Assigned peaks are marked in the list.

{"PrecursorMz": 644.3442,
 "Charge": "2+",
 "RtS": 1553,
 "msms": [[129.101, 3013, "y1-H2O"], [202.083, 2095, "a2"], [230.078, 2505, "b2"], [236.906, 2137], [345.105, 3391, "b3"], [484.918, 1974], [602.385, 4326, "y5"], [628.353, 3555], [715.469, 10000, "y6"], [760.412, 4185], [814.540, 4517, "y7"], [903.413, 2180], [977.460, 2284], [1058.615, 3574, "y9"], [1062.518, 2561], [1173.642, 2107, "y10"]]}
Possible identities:
1. NDDEVLTLQIK, probability 99%
Mods: none
Molecular formula: C55H94N14O21
Mass error: +1.6 ppm
Matched intensity: 65%
Bonds covered: 6 of 10
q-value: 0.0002
Source protein: 33 kDa chaperonin (hslO, A0A4P9C9L7)
Species: Eubacterium maltosivorans

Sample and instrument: Sample species: Eubacterium maltosivorans. Sample conditions: material: cells; medium: basal medium with 2.5 g/L peptone and 2.5 g/L yeast extract; time: late exponential phase. Digested with trypsin. Precursors were fragmented using HCD; instrument: Orbitrap Exploris 480.